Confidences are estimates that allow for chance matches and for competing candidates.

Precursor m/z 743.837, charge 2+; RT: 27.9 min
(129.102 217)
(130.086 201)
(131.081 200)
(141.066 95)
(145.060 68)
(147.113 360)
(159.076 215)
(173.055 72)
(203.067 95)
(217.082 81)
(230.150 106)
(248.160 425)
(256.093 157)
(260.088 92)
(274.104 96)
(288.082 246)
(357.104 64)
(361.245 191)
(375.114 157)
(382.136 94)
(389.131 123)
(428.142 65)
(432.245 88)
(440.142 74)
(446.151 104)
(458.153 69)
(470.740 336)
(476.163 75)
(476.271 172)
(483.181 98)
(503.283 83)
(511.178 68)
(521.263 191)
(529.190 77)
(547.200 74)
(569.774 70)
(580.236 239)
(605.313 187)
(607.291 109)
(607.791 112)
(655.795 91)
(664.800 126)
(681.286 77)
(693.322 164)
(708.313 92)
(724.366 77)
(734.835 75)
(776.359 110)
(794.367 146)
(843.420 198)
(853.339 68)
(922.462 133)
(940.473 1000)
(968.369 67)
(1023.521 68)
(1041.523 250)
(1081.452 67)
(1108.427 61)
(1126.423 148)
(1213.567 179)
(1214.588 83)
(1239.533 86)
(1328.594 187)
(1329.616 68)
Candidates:
* ASN(deam)GDTPTHEDLTK 99%
Formula: C60H95N17O27
Calculated monoisotopic mass: 1485.6583 Da
Share of listed intensity explained: 85%
From protein: Protein 4.1 (EPB41, P11171)
Residues: 55-68
Taxon: Homo sapiens
Observed mass: 1485.659 Da
Peak identities: y_1-H2O (129.10), y_1-NH3 (130.09), a_2 (131.08), b_2-H2O (141.07), int(N(deam)G-CO) (145.06), y_1 (147.11), b_2 (159.08), int(N(deam)G) (173.06), int(SN(deam)) (203.07), int(DT) (217.08), y_2-H2O (230.15), y_2 (248.16), b_3-H2O (256.09), int(SN(deam)G) (260.09), b_3 (274.10), int(N(deam)GD) (288.08), y_3 (361.25), int(SN(deam)GD) (375.11), int(HED) (382.14), int(N(deam)GDT) (389.13), b_5-H2O (428.14), b_5 (446.15), y_8²⁺ (470.74), y_4 (476.27), int(THED) (483.18), y_9²⁺ (521.26), b_6-H2O (529.19), b_6 (547.20), y_10-H2O²⁺ (569.77), int(PTHED) (580.24), y_5 (605.31), y_11²⁺ (607.29), y_11²⁺ isotope (607.79), y_12-H2O²⁺ (655.80), y_12²⁺ (664.80), int(PTHEDL) (693.32), y_13²⁺ (708.31), y_6-H2O (724.37), p-H2O²⁺ (734.84), y_7 (843.42), y_8-H2O (922.46), y_8 (940.47), y_9 (1041.52), b_11-H2O (1108.43), b_11 (1126.42), y_11 (1213.57), y_12 (1328.59)

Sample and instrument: Sample species: Homo sapiens. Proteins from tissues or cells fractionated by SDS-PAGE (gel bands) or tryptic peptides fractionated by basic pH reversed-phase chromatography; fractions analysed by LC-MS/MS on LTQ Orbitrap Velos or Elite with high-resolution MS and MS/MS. The sample: clinical group: histologically normal; time: adult; material: CD8+ T cells; extract: SDS-PAGE gel protein fractionation; method: gel fractionation, LTQ Orbitrap Elite; fraction: 07. The digestion used trypsin. The peptide ions were fragmented by HCD.